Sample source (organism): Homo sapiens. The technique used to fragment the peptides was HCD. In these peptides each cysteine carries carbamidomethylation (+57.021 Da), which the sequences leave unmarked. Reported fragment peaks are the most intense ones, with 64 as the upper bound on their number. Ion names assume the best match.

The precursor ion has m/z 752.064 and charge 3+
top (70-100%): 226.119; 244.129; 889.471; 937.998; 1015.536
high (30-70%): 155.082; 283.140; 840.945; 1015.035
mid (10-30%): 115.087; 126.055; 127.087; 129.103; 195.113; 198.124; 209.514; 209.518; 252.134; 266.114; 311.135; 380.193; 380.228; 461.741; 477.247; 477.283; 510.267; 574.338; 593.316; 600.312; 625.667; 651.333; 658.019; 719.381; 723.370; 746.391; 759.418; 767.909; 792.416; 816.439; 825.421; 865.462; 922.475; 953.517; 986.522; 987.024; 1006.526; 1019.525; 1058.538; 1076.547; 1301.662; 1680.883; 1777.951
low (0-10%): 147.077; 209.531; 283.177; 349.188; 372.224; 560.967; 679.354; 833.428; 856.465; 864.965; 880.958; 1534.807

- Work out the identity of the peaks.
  {"int. GP-CO": 127.087, "y1": 147.077, "int. GP": 155.082, "int. PP": 195.113, "a2": 198.124, "b2": 226.119, "y2": 244.129, "int. GPP": 252.134, "b3-NH3": 266.114, "b3": 283.140, "int. PGK": 283.177, "int. GPPP": 349.188, "y3": 372.224, "b4": 380.193, "int. PPGK": 380.228, "y9++": 461.741, "b5": 477.247, "int. PPPGK": 477.283, "y10++": 510.267, "int. PPPPGK": 574.338, "y6": 600.312, "y13++": 651.333, "y20+++": 658.019, "precursor-NH3+++": 746.391, "y16++": 792.416, "b9": 825.421, "y17++": 840.945, "y18-NH3++": 880.958, "y18++": 889.471, "y9": 922.475, "y19++": 937.998, "b10": 953.517, "y20++": 986.522, "y20++ isotope": 987.024, "y21-NH3++": 1006.526, "y21++": 1015.035, "y21++ isotope": 1015.536, "y10": 1019.525, "y11": 1076.547, "y13": 1301.662, "y17": 1680.883, "y18": 1777.951}

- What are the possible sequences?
  PQGPPPPPGKPQGPPPQGGNKPQ, probability 99%